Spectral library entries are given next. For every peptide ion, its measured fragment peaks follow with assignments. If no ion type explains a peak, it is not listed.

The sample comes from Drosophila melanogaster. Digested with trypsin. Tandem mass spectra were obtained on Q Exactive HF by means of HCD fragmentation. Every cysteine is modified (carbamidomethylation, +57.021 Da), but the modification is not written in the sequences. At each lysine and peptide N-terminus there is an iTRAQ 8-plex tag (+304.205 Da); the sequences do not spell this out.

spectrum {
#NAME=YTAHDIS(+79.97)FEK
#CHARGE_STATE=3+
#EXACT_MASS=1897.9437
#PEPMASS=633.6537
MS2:
102.054   60 imm(E) | 110.070   999 imm(H) | 136.074   113 imm(Y) | 305.205   132 tag ion | 389.206   93 b4++ | 446.720   261 b5++
451.309   276 y1 | 468.269   140 b1 | 537.769   57 b7-H3PO4++ | 551.303   76 b2-H2O | 569.316   98 b2 | 580.350   65 y2
640.347   216 b3 | 727.416   57 y3 | 796.433   78 y4-H3PO4
}
Chance of being right: 0.99

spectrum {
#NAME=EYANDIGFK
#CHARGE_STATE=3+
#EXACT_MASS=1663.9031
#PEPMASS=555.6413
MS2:
102.055   113 imm(E) | 136.075   722 imm(Y) | 305.209   328 tag ion | 434.250   694 b1 | 451.315   999 y1 | 597.310   370 b2
655.403   452 y3 | 668.351   207 b3 | 897.418   310 b5
}
Chance of being right: 0.99